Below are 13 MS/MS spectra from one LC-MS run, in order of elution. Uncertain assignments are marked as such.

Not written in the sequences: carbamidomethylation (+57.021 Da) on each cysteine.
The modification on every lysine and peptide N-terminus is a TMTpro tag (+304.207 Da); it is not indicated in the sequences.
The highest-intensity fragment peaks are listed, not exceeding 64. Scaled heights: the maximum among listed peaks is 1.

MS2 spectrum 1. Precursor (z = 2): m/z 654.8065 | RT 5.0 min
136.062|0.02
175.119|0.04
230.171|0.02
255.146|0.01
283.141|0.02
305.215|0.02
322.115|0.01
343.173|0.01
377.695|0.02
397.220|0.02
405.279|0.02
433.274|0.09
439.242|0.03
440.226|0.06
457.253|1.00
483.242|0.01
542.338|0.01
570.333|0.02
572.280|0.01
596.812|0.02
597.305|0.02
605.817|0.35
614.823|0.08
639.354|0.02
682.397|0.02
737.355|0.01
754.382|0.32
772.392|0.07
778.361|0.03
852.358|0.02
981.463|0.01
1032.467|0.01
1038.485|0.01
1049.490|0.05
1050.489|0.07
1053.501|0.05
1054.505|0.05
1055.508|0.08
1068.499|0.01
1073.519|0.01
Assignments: [(175.12, "y1 +R"), (457.25, "y5"), (572.28, "y6 +D"), (433.27, "b1 +Q"), (570.33, "b2 +H"), (852.36, "b4 +S[+79.9663]D"), (343.17, "y4-NH3"), (440.23, "y5-NH3"), (778.36, "y8-H3PO4"), (639.35, "b3-H3PO4"), (754.38, "b4-H3PO4"), (377.70, "b4-H3PO4^2+"), (483.24, "b7-H3PO4^2+"), (405.28, "a1"), (542.34, "a2"), (605.82, "p-H3PO4^2+"), (283.14, "int(PGGA)"), (305.22, "intact tag")]
Candidate: QHS[+79.9663]DPGGAR
Estimated confidence: 99%
Modified residues: phosphorylation on S3 | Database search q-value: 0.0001 | Stretches of unproven order: P5-A8

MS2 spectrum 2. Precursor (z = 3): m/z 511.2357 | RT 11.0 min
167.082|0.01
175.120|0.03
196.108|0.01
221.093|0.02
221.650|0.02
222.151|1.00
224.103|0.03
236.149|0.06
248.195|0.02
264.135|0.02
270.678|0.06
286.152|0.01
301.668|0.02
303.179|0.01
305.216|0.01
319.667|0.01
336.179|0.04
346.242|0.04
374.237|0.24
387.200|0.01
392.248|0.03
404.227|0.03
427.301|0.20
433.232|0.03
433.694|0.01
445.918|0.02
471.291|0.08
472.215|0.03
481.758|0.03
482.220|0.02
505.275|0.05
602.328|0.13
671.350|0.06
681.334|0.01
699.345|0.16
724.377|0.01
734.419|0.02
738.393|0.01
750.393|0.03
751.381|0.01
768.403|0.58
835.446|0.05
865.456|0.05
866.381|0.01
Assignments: [(175.12, "y1 +R"), (303.18, "y2 +Q"), (404.23, "y3 +T"), (505.28, "y4 +T"), (602.33, "y5 +P"), (301.67, "y5^2+"), (866.38, "y7 +PS[+79.9663]"), (433.69, "y7^2+"), (482.22, "y8^2+ +P"), (472.22, "b1 +S[+79.9663]"), (286.15, "y2-NH3"), (387.20, "y3-NH3"), (671.35, "y6-H3PO4"), (336.18, "y6-H3PO4^2+"), (768.40, "y7-H3PO4"), (865.46, "y8-H3PO4"), (433.23, "y8-H3PO4^2+"), (481.76, "y9-H3PO4^2+"), (471.29, "b2-H3PO4"), (305.22, "intact tag")]
Candidate: S[+79.9663]PPPS[+79.9663]PTTQR
Estimated confidence: 99%
Modified residues: phosphorylation on S1 and phosphorylation on S5 | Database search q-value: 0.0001 | Stretches of unproven order: P4-S5

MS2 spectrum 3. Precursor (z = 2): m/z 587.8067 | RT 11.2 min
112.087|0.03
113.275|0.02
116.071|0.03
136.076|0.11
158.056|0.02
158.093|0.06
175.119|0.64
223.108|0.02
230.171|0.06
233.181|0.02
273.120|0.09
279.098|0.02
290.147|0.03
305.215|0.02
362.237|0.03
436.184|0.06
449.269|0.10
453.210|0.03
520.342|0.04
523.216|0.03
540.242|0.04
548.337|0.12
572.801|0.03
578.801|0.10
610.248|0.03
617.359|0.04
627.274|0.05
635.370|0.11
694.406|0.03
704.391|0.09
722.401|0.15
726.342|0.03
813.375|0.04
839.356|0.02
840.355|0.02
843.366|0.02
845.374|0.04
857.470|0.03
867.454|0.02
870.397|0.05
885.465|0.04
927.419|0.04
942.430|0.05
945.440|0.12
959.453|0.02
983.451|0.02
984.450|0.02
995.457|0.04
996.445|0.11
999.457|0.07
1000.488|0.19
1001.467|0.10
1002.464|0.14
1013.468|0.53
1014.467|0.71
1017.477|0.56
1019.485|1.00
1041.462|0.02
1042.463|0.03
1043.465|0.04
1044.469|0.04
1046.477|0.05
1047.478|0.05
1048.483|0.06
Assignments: [(175.12, "y1 +R"), (290.15, "y2 +D"), (453.21, "y3 +Y"), (540.24, "y4 +S"), (627.27, "y5 +S"), (726.34, "y6 +V"), (813.38, "y7 +S"), (362.24, "b1 +G"), (449.27, "b2 +S"), (548.34, "b3 +V"), (635.37, "b4 +S"), (722.40, "b5 +S"), (885.47, "b6 +Y"), (1000.49, "b7 +D"), (158.09, "y1-NH3"), (273.12, "y2-NH3"), (436.18, "y3-NH3"), (523.22, "y4-NH3"), (610.25, "y5-NH3"), (617.36, "b4-H2O"), (704.39, "b5-H2O"), (867.45, "b6-H2O"), (520.34, "a3"), (694.41, "a5"), (857.47, "a6"), (578.80, "p-H2O^2+"), (112.09, "immonium R-NH3"), (136.08, "immonium Y"), (305.22, "intact tag")]
Candidate: GSVSSYDR
Estimated confidence: 99%
Modified residues: only the fixed ones | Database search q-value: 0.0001 | Stretches of unproven order: none

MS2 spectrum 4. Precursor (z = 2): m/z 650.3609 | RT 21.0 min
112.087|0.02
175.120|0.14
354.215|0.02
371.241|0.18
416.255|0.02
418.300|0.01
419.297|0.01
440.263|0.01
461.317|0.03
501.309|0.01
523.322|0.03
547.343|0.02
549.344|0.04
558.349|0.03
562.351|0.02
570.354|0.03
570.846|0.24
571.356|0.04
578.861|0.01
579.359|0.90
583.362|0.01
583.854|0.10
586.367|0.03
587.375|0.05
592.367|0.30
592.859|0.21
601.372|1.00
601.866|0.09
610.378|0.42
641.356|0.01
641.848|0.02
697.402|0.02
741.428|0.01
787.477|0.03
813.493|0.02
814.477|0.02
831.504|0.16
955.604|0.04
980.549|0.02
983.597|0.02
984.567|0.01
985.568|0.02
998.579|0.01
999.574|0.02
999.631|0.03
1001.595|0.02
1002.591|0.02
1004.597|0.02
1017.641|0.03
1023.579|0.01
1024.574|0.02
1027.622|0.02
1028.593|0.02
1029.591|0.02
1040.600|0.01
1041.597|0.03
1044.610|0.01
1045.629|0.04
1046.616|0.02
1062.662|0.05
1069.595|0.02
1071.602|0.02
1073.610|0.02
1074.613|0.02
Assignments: [(175.12, "y1 +R"), (371.24, "y3 +PV"), (461.32, "b1 +R"), (354.22, "y3-NH3"), (440.26, "y4-H3PO4"), (741.43, "y7-H3PO4"), (831.50, "b5-H3PO4"), (416.26, "b5-H3PO4^2+"), (1027.62, "b7-H3PO4"), (601.37, "p-H3PO4^2+"), (641.36, "p-H2O^2+"), (641.85, "p-NH3^2+"), (112.09, "immonium R-NH3")]
Candidate: RLSTS[+79.9663]PVR
Estimated confidence: 95%
Modified residues: phosphorylation on S5 | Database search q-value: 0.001 | Stretches of unproven order: L2-S5, P6-V7

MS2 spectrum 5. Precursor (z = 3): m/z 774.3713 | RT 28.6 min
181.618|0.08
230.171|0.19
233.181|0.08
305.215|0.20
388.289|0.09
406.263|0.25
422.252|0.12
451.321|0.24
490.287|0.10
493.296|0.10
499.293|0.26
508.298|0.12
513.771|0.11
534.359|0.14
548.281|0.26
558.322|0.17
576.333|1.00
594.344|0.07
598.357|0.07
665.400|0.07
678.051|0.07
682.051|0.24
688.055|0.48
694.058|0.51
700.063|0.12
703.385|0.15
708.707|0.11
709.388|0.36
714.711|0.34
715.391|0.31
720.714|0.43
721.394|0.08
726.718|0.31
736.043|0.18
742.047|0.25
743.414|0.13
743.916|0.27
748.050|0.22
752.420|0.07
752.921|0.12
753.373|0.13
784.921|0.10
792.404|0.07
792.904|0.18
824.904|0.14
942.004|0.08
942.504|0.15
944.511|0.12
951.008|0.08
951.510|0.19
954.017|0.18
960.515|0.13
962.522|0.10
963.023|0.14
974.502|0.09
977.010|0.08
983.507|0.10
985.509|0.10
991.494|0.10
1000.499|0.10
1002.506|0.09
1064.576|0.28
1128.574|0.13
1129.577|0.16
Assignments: [(451.32, "y1 +K"), (598.36, "y2 +M[+15.9949]"), (974.50, "y6"), (1128.57, "y8 +PG"), (406.26, "b1 +T"), (493.30, "b2 +S"), (513.77, "b6^2+"), (534.36, "y2-CH4SO"), (665.40, "y3-CH4SO"), (1064.58, "y8-CH4SO"), (576.33, "b3-H3PO4"), (548.28, "b7-H3PO4^2+"), (305.22, "intact tag"), (1129.58, "y8 M+1")]
Candidate: TST[+79.9663]PVRS[+79.9663]PGGSTMM[+15.9949]K
Estimated confidence: 90%
Modified residues: phosphorylation on T3, phosphorylation on S7 and oxidation on M14 | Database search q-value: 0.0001 | Stretches of unproven order: T3-R6, P8-G9, G10-M13

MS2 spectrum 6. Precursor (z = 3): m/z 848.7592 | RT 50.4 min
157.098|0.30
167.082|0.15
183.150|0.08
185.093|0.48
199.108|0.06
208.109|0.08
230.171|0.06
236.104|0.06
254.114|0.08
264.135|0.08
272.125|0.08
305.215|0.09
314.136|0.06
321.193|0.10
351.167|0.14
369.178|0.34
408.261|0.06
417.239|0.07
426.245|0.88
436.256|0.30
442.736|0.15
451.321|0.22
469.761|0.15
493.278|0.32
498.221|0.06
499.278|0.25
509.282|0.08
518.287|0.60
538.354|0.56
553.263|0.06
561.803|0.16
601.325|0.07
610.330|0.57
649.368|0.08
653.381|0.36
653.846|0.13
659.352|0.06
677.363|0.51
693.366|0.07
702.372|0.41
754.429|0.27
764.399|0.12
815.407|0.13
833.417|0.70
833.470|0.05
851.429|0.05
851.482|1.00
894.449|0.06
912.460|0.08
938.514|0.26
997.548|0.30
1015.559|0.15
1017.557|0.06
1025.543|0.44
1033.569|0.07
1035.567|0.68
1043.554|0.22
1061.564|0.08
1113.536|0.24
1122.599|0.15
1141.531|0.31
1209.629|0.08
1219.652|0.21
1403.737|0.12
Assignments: [(451.32, "y1 +K"), (538.35, "y2 +S"), (653.38, "y3 +D"), (754.43, "y4 +T"), (851.48, "y5 +P"), (426.25, "y5^2+"), (938.51, "y6 +S"), (469.76, "y6^2+"), (1035.57, "y7 +P"), (518.29, "y7^2+"), (1122.60, "y8 +S"), (561.80, "y8^2+"), (1219.65, "y9 +P"), (610.33, "y9^2+"), (653.85, "y10^2+ +S"), (1403.74, "y11 +P"), (702.37, "y11^2+"), (436.26, "b1 +M"), (493.28, "b2 +G"), (677.36, "b4 +PS"), (764.40, "b5 +S"), (1141.53, "b8 +S[+79.9663]PI"), (833.47, "y5-H2O"), (417.24, "y5-H2O^2+"), (1017.56, "y7-H2O"), (509.28, "y7-H2O^2+"), (601.33, "y9-H2O^2+"), (693.37, "y11-H2O^2+"), (659.35, "b4-H2O"), (833.42, "b6-H3PO4"), (1043.55, "b8-H3PO4"), (408.26, "a1"), (649.37, "a4"), (1113.54, "a8"), (157.10, "int(PS-CO)"), (167.08, "int(PS-H2O)"), (185.09, "int(PS)"), (199.11, "int(PT)"), (254.11, "int(PSS-H2O)"), (272.13, "int(PSS)"), (314.14, "int(PTD)"), (369.18, "int(PSPS)"), (498.22, "int(PSPTD)"), (553.26, "int(PSPSPS)"), (305.22, "intact tag")]
Candidate: MGPSSS[+79.9663]PIPSPSPSPTDSK
Estimated confidence: 98%
Modified residues: phosphorylation on S6 | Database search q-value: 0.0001 | Stretches of unproven order: P3-S4, S6-I8

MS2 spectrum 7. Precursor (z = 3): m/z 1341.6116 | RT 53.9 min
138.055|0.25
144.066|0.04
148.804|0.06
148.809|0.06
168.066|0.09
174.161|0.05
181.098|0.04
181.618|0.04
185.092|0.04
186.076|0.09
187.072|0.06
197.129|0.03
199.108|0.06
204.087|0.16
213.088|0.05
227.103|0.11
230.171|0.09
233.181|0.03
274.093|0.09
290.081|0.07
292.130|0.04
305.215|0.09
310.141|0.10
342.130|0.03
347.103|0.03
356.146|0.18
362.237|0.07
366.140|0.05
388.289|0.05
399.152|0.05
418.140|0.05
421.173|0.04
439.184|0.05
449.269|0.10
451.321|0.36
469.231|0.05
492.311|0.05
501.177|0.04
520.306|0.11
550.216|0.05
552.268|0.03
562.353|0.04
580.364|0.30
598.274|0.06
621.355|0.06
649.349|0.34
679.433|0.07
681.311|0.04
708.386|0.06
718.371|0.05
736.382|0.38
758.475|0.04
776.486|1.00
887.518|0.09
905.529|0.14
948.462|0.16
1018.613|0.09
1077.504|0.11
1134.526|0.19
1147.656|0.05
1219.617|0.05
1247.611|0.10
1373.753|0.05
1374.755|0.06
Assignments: [(451.32, "y1 +K"), (580.36, "y2 +E"), (679.43, "y3 +V"), (776.49, "y4 +P"), (905.53, "y5 +E"), (1018.61, "y6 +L"), (1147.66, "y7 +E"), (1373.75, "y9 +PE"), (362.24, "b1 +G"), (449.27, "b2 +S"), (520.31, "b3 +A"), (649.35, "b4 +E"), (736.38, "b5 +S"), (948.46, "b7 +PD"), (1077.50, "b8 +E"), (1134.53, "b9 +G"), (1247.61, "b10 +I"), (562.35, "y2-H2O"), (758.48, "y4-H2O"), (887.52, "y5-H2O"), (718.37, "b5-H2O"), (492.31, "a3"), (621.36, "a4"), (708.39, "a5"), (1219.62, "a10"), (185.09, "int(SP)"), (187.07, "int(EG)"), (197.13, "int(PV)"), (199.11, "int(PE-CO)"), (213.09, "int(PD)"), (227.10, "int(PE)"), (290.08, "int(EC)"), (342.13, "int(PDE)"), (347.10, "int(GEC)"), (356.15, "int(PEE)"), (399.15, "int(PDEG)"), (418.14, "int(CEQ)"), (469.23, "int(PEEL)"), (598.27, "int(PEELE)"), (305.22, "intact tag"), (1374.76, "y9 M+1")]
Candidate: GSAESPDEGITTTEGEGECEQT[+79.9663]PEELEPVEK
Estimated confidence: 70%
Other possibilities: GSAESPDEGITT[+79.9663]TEGEGECEQTPEELEPVEK (10%); GSAESPDEGIT[+79.9663]TTEGEGECEQTPEELEPVEK (10%); GSAESPDEGITTT[+79.9663]EGEGECEQTPEELEPVEK (5%)

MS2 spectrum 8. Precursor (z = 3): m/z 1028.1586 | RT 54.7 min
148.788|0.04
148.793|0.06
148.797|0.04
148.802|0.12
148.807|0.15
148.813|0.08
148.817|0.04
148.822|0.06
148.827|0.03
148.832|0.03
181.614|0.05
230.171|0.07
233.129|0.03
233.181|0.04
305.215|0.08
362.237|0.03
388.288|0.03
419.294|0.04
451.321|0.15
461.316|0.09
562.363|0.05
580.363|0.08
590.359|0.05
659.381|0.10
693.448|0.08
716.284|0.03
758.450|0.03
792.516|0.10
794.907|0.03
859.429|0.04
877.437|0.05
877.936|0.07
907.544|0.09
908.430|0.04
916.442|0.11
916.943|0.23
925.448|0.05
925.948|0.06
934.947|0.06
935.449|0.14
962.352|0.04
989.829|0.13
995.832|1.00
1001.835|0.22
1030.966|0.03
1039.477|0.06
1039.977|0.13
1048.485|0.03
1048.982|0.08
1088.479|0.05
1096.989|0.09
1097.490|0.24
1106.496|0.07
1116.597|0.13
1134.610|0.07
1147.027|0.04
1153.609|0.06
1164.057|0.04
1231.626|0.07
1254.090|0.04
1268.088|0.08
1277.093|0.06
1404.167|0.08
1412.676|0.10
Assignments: [(451.32, "y1 +K"), (580.36, "y2 +E"), (693.45, "y3 +L"), (792.52, "y4 +V"), (907.54, "y5 +D"), (1153.61, "y7 +MD"), (877.44, "y12^2+"), (934.95, "y13^2+ +D"), (461.32, "b1 +R"), (590.36, "b2 +E"), (925.95, "y13-H2O^2+"), (659.38, "b3-H3PO4"), (758.45, "b4-H3PO4"), (1116.60, "b8-H3PO4"), (1231.63, "b9-H3PO4"), (916.44, "b14-H3PO4^2+"), (1039.48, "b16-H3PO4^2+"), (1096.99, "b17-H3PO4^2+"), (562.36, "a2"), (305.22, "intact tag"), (877.94, "y12^2+ M+1"), (916.94, "b14-H3PO4^2+ M+1"), (935.45, "y13^2+ M+1"), (1039.98, "b16-H3PO4^2+ M+1")]
Candidate: RES[+79.9663]VVSGDDRAEEDMDDVLEK
Estimated confidence: 75%
Other possibilities: RESVVS[+79.9663]GDDRAEEDMDDVLEK (20%)

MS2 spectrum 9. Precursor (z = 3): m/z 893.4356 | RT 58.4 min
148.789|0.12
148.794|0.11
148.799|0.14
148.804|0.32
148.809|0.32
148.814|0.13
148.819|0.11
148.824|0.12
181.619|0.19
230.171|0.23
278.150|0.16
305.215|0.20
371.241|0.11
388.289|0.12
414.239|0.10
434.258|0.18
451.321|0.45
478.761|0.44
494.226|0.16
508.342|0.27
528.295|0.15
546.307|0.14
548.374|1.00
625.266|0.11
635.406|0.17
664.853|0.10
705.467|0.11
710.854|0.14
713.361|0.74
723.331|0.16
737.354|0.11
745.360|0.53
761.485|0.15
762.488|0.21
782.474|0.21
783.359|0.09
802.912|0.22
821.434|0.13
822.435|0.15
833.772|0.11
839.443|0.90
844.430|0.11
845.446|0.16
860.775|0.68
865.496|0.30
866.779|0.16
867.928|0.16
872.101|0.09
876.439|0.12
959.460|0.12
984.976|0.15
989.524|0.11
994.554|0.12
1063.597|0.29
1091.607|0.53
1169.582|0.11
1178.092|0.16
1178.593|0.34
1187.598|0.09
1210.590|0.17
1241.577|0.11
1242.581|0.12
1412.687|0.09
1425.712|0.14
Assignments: [(451.32, "y1 +K"), (548.37, "y2 +P"), (635.41, "y3 +S"), (782.47, "y4 +F"), (994.55, "y6 +PD"), (1091.61, "y7 +P"), (546.31, "y7^2+"), (434.26, "b1 +E"), (723.33, "b3 +EC"), (710.85, "b9^2+"), (1241.58, "y8-NH3"), (959.46, "b5-NH3"), (745.36, "b10-H3PO4^2+"), (860.78, "p-H3PO4^3+"), (872.10, "p-CH4SO^3+"), (305.22, "intact tag"), (1242.58, "y8-NH3 M+1")]
Candidate: EECPRPM[+15.9949]SIS[+79.9663]PPDFSPK
Estimated confidence: 95%
Modified residues: oxidation on M7 and phosphorylation on S10 | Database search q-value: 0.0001 | Stretches of unproven order: E2-C3, P4-I9, P12-D13

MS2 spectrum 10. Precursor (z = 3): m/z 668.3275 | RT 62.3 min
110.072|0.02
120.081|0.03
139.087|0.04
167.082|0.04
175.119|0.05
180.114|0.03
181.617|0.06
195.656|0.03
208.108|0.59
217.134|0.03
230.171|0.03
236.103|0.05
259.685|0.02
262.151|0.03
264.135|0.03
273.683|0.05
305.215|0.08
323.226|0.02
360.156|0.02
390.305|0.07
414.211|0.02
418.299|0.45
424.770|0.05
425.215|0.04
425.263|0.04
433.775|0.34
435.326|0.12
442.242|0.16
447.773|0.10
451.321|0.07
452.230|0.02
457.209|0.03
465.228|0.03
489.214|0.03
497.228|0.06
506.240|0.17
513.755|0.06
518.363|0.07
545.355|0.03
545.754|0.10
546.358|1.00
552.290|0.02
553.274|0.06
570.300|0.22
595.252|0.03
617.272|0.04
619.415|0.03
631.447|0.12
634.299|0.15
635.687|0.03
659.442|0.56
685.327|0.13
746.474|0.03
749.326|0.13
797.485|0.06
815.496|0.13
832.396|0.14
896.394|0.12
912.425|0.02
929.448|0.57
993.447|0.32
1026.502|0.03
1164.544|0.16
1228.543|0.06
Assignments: [(175.12, "y1 +R"), (262.15, "y2 +S"), (506.24, "y4 +PM[+15.9949]"), (634.30, "y5 +Q"), (749.33, "y6 +D"), (896.39, "y7 +F"), (993.45, "y8 +P"), (497.23, "y8^2+"), (545.75, "y9^2+ +P"), (418.30, "b1 +L"), (546.36, "b2 +Q"), (659.44, "b3 +I"), (746.47, "b4 +S"), (442.24, "y4-CH4SO"), (489.21, "y4-NH3"), (570.30, "y5-CH4SO"), (617.27, "y5-NH3"), (685.33, "y6-CH4SO"), (832.40, "y7-CH4SO"), (929.45, "y8-CH4SO"), (465.23, "y8-CH4SO^2+"), (1026.50, "y9-CH4SO"), (513.76, "y9-CH4SO^2+"), (815.50, "b5-H3PO4"), (390.31, "a1"), (518.36, "a2"), (631.45, "a3"), (360.16, "int(PFD)"), (457.21, "int(PPFD)"), (120.08, "immonium F"), (305.22, "intact tag")]
Candidate: LQISS[+79.9663]PPFDQPM[+15.9949]SR
Estimated confidence: 98%
Modified residues: phosphorylation on S5 and oxidation on M12 | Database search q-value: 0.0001 | Stretches of unproven order: P11-M12

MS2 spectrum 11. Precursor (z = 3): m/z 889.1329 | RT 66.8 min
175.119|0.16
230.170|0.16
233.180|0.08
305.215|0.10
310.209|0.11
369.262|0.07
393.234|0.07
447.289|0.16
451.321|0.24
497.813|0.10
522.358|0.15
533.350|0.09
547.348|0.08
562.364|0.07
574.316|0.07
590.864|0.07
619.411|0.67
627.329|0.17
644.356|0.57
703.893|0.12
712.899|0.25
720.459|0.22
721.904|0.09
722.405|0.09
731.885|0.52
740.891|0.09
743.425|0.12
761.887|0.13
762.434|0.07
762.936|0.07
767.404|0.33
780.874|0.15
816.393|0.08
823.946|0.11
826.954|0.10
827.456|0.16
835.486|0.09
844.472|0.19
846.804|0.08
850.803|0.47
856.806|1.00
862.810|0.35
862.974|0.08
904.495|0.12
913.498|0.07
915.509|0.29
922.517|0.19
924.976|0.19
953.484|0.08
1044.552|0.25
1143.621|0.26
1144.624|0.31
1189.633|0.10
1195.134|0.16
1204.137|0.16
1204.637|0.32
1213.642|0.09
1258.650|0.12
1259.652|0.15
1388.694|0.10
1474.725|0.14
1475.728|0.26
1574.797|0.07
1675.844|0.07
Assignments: [(175.12, "y1 +R"), (644.36, "y5"), (743.43, "y6 +V"), (844.47, "y7 +T"), (915.51, "y8 +A"), (1044.55, "y9 +E"), (1143.62, "y10 +V"), (1258.65, "y11 +D"), (1474.73, "y13 +SE"), (369.26, "b1^2+ +K"), (761.89, "b8^2+"), (627.33, "y5-NH3"), (447.29, "b3-H3PO4^2+"), (497.81, "b4-H3PO4^2+"), (547.35, "b5-H3PO4^2+"), (590.86, "b6-H3PO4^2+"), (712.90, "b8-H3PO4^2+"), (762.43, "b9-H3PO4^2+"), (826.95, "b10-H3PO4^2+"), (305.22, "intact tag"), (762.94, "b9-H3PO4^2+ M+1"), (827.46, "b10-H3PO4^2+ M+1"), (1144.62, "y10 M+1"), (1259.65, "y11 M+1")]
Candidate: KSS[+79.9663]TVSEDVEATVPMLQR
Estimated confidence: 75%
Other possibilities: KS[+79.9663]STVSEDVEATVPMLQR (20%)

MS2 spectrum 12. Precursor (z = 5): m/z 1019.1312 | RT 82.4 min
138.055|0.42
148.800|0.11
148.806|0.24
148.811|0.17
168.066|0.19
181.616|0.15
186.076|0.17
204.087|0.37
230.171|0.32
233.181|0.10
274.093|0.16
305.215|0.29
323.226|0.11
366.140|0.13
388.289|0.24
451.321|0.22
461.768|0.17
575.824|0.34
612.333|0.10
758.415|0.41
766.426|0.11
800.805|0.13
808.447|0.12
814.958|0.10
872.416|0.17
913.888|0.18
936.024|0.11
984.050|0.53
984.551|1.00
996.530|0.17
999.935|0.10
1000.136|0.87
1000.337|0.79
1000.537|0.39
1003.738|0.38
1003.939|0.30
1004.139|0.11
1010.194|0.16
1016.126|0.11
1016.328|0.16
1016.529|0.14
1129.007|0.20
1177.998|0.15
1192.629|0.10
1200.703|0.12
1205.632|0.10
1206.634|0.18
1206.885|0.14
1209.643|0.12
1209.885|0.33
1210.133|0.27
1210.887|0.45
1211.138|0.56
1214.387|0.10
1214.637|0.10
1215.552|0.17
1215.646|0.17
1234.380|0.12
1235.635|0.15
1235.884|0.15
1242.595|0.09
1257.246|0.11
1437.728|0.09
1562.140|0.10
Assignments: [(451.32, "y1 +K"), (766.43, "y4 +GEE"), (461.77, "y5^2+ +R"), (575.82, "y7^2+ +ID"), (984.05, "y15^2+"), (612.33, "b3 +GSY"), (872.42, "b5 +ME"), (1215.55, "b8 +VED"), (305.22, "intact tag"), (984.55, "y15^2+ M+1")]
Candidate: GSYMEVEDNRS[+79.9663]QVETEDLILKPGVVHVIDIDRGEEK
Estimated confidence: 45%
Other possibilities: GSYMEVEDNRSQVET[+79.9663]EDLILKPGVVHVIDIDRGEEK (15%)

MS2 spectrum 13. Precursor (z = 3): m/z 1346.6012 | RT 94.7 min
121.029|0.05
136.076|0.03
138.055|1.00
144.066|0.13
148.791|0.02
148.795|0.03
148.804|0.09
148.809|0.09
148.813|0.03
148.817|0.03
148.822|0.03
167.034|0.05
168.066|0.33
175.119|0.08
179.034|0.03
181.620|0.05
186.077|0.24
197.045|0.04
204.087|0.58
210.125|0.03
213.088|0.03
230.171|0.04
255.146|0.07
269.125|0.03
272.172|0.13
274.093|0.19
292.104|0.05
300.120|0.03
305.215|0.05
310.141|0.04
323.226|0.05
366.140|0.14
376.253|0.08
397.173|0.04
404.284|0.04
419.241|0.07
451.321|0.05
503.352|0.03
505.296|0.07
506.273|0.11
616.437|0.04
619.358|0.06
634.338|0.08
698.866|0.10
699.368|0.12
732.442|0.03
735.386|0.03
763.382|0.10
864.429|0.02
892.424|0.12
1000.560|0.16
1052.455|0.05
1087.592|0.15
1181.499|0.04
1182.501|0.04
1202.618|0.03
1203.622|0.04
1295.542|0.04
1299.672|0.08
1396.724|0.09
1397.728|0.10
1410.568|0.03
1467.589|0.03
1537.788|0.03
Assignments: [(175.12, "y1 +R"), (272.17, "y2 +P"), (419.24, "y3 +F"), (210.13, "y3^2+"), (506.27, "y4 +S"), (619.36, "y5 +L"), (732.44, "y6 +L"), (1000.56, "y9 +PGN"), (1087.59, "y10 +S"), (1202.62, "y11 +D"), (1299.67, "y12 +P"), (1396.72, "y13 +P"), (698.87, "y13^2+"), (376.25, "b1 +A"), (505.30, "b2 +E"), (634.34, "b3 +E"), (763.38, "b4 +E"), (892.42, "b5 +E"), (1052.46, "b6 +C"), (1181.50, "b7 +E"), (1295.54, "b8 +N"), (1410.57, "b9 +D"), (1467.59, "b10 +G"), (255.15, "y2-NH3"), (735.39, "a4"), (864.43, "a5"), (269.13, "int(PGN)"), (300.12, "int(PDS)"), (310.14, "int(PPD)"), (397.17, "int(PPDS)"), (136.08, "immonium Y"), (305.22, "intact tag"), (699.37, "y13^2+ M+1"), (1182.50, "b7 M+1"), (1203.62, "y11 M+1"), (1397.73, "y13 M+1")]
Candidate: AEEEECENDGVGGSLLCSYGT[+79.9663]PPDSPGNLLSFPR
Estimated confidence: 40%
Other possibilities: AEEEECENDGVGGSLLCS[+79.9663]YGTPPDSPGNLLSFPR (30%); AEEEECENDGVGGS[+79.9663]LLCSYGTPPDSPGNLLSFPR (25%)

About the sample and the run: Sample species: Mus musculus. The sample: strain: C57BL/6J; material: substantia nigra; extract: phosphopeptide enrichment (Fe-NTA); method: TMTpro multiplex, Orbitrap LC-MS/MS; mixed conditions: alpha-synuclein monomer or preformed fibril injection, normoxia (21% oxygen) or hypoxia (11% oxygen). Proteolysis was carried out with trypsin. Note that fragmentation was by HCD.